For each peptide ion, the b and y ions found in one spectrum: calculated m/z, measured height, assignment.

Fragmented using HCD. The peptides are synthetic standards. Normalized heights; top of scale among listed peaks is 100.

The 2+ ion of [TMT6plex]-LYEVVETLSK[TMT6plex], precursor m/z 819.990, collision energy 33
(343.254,100) = b1
(376.276,42) = y1
(463.308,58) = y2
(506.318,42) = b2
(576.392,29) = y3
(635.360,81) = b3
(677.440,47) = y4
(734.429,64) = b4
(806.482,60) = y5
(833.497,45) = b5
(905.551,48) = y6
(962.540,27) = b6
(1004.619,25) = y7
(1063.587,16) = b7
(1133.661,17) = y8
(1176.671,7) = b8
(1263.703,5) = b9
(1296.725,25) = y9

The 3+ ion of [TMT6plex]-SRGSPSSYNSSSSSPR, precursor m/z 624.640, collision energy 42
(175.119,49) = y1
(237.155,23) = b2²⁺
(265.666,14) = b3²⁺
(272.172,49) = y2
(309.182,25) = b4²⁺
(317.202,5) = b1
(357.708,8) = b5²⁺
(359.204,23) = y3
(401.224,38) = b6²⁺
(444.740,69) = b7²⁺
(446.236,40) = y4
(473.303,5) = b2
(526.272,54) = b8²⁺
(533.268,69) = y5
(583.294,97) = b9²⁺
(617.357,9) = b4
(620.300,83) = y6
(626.810,38) = b10²⁺
(628.281,5) = y12²⁺
(670.326,29) = b11²⁺
(707.332,100) = y7
(713.842,17) = b12²⁺
(757.358,15) = b13²⁺
(778.358,6) = y15²⁺
(800.874,8) = b14²⁺
(801.442,8) = b6
(821.375,92) = y8
(849.400,12) = b15²⁺
(888.474,26) = b7
(984.438,25) = y9
(1051.537,9) = b8
(1071.470,17) = y10
(1158.502,8) = y11
(1165.580,6) = b9
(1255.555,11) = y12
(1399.608,5) = y14

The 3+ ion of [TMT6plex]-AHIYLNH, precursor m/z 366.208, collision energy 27
(156.077,35) = y1
(219.637,23) = b2²⁺
(270.120,19) = y2
(273.637,2) = y4²⁺
(276.179,10) = b3²⁺
(301.207,26) = b1
(330.179,2) = y5²⁺
(357.710,16) = b4²⁺
(383.204,13) = y3
(398.709,2) = y6²⁺
(414.252,4) = b5²⁺
(438.266,100) = b2
(471.274,3) = b6²⁺
(546.267,30) = y4
(551.350,13) = b3
(659.351,3) = y5
(714.414,5) = b4

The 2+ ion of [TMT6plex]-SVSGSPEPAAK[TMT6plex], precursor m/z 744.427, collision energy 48
(317.202,100) = b1
(376.276,45) = y1
(416.271,40) = b2
(447.313,36) = y2
(503.303,36) = b3
(518.350,12) = y3
(560.324,39) = b4
(615.403,75) = y4
(647.356,41) = b5
(841.498,14) = y6
(873.452,14) = b7
(928.530,2) = y7
(985.552,2) = y8
(1072.584,2) = y9

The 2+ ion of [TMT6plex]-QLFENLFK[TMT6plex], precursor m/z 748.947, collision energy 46
(358.229,100) = b1
(376.276,32) = y1
(471.313,45) = b2
(523.344,22) = y2
(618.381,20) = b3
(636.428,8) = y3
(747.424,22) = b4
(750.471,7) = y4
(861.467,23) = b5
(879.514,4) = y5
(974.551,3) = b6
(1026.582,3) = y6
(1139.666,2) = y7

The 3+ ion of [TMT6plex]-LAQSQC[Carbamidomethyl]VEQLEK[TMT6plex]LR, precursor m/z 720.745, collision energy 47
(175.119,72) = y1
(288.203,14) = y2
(323.234,7) = y3²⁺
(343.254,100) = b1
(414.291,80) = b2
(444.297,2) = y5²⁺
(508.327,3) = y6²⁺
(542.350,61) = b3
(629.382,23) = b4
(645.461,9) = y3
(757.441,23) = b5
(766.427,1) = y10²⁺
(774.503,6) = y4
(887.588,5) = y5
(917.471,10) = b6
(1015.646,5) = y6
(1016.540,3) = b7
(1144.689,5) = y7
(1243.757,3) = y8
(1273.641,1) = b9
(1386.725,1) = b10
(1403.788,3) = y9

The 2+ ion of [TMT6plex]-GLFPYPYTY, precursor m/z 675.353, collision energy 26
(182.081,4) = y1
(283.129,17) = y2
(400.276,2) = b2
(543.245,16) = y4
(547.344,20) = b3
(644.397,4) = b4
(803.361,2) = y6
(807.460,100) = b5
(1067.576,23) = b7
(1168.624,2) = b8

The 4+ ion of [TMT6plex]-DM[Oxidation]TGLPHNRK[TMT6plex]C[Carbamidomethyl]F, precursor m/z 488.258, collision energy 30
(345.197,2) = b1
(364.197,2) = y6³⁺
(396.548,25) = y7³⁺
(477.263,5) = y5²⁺
(492.233,2) = b2
(545.793,10) = y6²⁺
(593.280,1) = b3
(594.319,100) = y7²⁺
(650.302,20) = b4
(650.861,4) = y8²⁺
(679.372,5) = y9²⁺
(763.386,4) = b5

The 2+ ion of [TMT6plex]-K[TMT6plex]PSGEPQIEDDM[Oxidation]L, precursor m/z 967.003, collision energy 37
(279.137,10) = y2
(394.164,3) = y3
(527.818,23) = b6²⁺
(587.428,79) = b1
(591.848,100) = b7²⁺
(648.390,17) = b8²⁺
(712.911,16) = b9²⁺
(770.425,15) = b10²⁺
(771.513,3) = b3
(827.938,31) = b11²⁺
(957.577,35) = b5
(976.429,2) = y8
(1054.630,2) = b6
(1182.688,13) = b7
(1295.772,3) = b8
(1424.815,1) = b9
(1539.842,1) = b10

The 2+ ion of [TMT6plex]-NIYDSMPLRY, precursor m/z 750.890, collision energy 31
(182.081,3) = y1
(344.213,23) = b1
(457.297,15) = b2
(548.319,9) = y4
(620.361,9) = b3
(660.353,23) = b9²⁺
(679.360,3) = y5
(735.387,100) = b4
(766.392,99) = y6
(822.419,24) = b5
(881.419,11) = y7
(953.460,46) = b6
(1044.482,27) = y8
(1157.566,15) = y9
(1163.597,9) = b8

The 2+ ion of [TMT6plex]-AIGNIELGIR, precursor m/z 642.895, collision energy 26
(175.119,48) = y1
(288.203,3) = y2
(301.207,48) = b1
(345.224,6) = y3
(414.291,32) = b2
(458.309,92) = y4
(471.313,8) = b3
(585.356,12) = b4
(698.440,18) = b5
(700.435,4) = y6
(814.478,6) = y7
(827.482,100) = b6
(871.500,39) = y8
(940.567,23) = b7
(984.584,39) = y9
(997.588,38) = b8
(1110.672,30) = b9

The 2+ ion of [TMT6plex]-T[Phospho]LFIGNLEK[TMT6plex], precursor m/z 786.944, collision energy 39
(376.276,100) = y1
(411.184,33) = b1
(505.318,45) = y2
(524.268,6) = b2
(618.402,26) = y3
(671.337,12) = b3
(732.445,20) = y4
(784.421,5) = b4
(789.467,87) = y5
(902.551,33) = y6
(1049.619,31) = y7
(1162.703,22) = y8

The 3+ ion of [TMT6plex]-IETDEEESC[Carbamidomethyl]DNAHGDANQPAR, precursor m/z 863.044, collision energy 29
(175.119,13) = y1
(246.156,2) = y2
(343.209,22) = y3
(343.254,10) = b1
(471.267,5) = y4
(472.297,10) = b2
(483.231,50) = y9²⁺
(518.750,8) = y10²⁺
(573.345,5) = b3
(575.771,10) = y11²⁺
(585.310,9) = y5
(633.284,5) = y12²⁺
(656.347,37) = y6
(688.371,27) = b4
(713.300,6) = y13²⁺
(756.816,12) = y14²⁺
(771.374,16) = y7
(817.414,23) = b5
(821.337,5) = y15²⁺
(828.396,100) = y8
(880.368,15) = b13²⁺
(885.858,2) = y16²⁺
(908.878,5) = b14²⁺
(946.457,33) = b6
(950.380,5) = y17²⁺
(965.455,52) = y9
(1001.910,3) = b16²⁺
(1007.893,1) = y18²⁺
(1036.492,13) = y10
(1058.417,3) = y19²⁺
(1058.932,9) = b17²⁺
(1075.499,36) = b7
(1122.961,16) = b18²⁺
(1150.535,10) = y11
(1162.531,18) = b8
(1171.487,1) = b19²⁺
(1207.006,6) = b20²⁺
(1265.562,7) = y12
(1322.562,4) = b9
(1425.592,4) = y13
(1437.589,21) = b10
(1512.624,5) = y14
(1551.632,13) = b11
(1622.669,22) = b12

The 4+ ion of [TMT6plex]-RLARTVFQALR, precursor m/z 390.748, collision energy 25
(175.119,67) = y1
(359.240,100) = y3
(401.250,67) = b8³⁺
(424.929,67) = b9³⁺
(487.299,67) = y4
(537.343,33) = b7²⁺
(636.891,33) = b9²⁺